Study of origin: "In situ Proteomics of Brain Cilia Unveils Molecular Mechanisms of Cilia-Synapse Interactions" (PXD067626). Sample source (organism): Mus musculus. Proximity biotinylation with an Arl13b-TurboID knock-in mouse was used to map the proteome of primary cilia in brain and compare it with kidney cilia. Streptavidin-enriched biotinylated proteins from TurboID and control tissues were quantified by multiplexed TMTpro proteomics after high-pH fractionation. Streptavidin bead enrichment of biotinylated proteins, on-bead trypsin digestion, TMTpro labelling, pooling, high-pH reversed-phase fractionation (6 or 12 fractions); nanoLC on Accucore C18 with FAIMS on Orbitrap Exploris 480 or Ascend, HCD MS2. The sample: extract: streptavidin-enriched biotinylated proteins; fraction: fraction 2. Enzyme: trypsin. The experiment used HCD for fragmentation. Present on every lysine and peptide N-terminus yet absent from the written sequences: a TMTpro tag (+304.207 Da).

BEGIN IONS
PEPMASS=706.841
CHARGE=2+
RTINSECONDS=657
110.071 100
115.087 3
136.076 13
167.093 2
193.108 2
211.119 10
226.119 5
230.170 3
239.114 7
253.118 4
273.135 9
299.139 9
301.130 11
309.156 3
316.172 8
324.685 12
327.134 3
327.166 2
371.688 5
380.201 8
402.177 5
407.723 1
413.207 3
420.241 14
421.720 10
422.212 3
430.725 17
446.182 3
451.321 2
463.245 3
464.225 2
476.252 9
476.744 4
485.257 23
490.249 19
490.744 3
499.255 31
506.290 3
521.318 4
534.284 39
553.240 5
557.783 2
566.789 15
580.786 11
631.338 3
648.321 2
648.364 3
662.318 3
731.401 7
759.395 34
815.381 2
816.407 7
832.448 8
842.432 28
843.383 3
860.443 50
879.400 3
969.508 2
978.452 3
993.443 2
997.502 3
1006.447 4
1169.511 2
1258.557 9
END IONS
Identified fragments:
m/z 253.118: y2 +YA
m/z 553.240: y4 +HY
m/z 879.400: y7 +PQT
m/z 993.443: y8 +N
m/z 420.241: b1 +D
m/z 534.284: b2 +N
m/z 631.338: b3 +P
m/z 759.395: b4 +Q
m/z 860.443: b5 +T
m/z 997.502: b6 +H
m/z 499.255: b6++
m/z 580.786: b7++ +Y
m/z 662.318: b8++ +Y
m/z 842.432: b5-H2O
m/z 490.249: b6-H2O++
m/z 490.744: b6-NH3++
m/z 506.290: a2
m/z 731.401: a4
m/z 832.448: a5
m/z 969.508: a6
m/z 211.119: internal-TH-CO
m/z 226.119: internal-PQ
m/z 239.114: internal-TH
m/z 273.135: internal-HY-CO
m/z 299.139: internal-YY-CO
m/z 301.130: internal-HY
m/z 309.156: internal-PQT-H2O
m/z 327.134: internal-YY
m/z 327.166: internal-PQT
m/z 402.177: internal-THY
m/z 464.225: internal-PQTH
m/z 110.071: imm. H
m/z 136.076: imm. Y
Assignment: DNPQTHYYA (confident, 99%)
Mods: only the fixed ones
Chemical formula: C57[13C]7H90N14[15N]2O20
Matched intensity: 71%
Backbone bonds with an ion: 8 of 8
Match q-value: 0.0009
Protein: Serotransferrin (TF, Q29443)
Taxon: Bos taurus
Cleavage: one end was not made by the enzyme
Order not shown by the fragments: none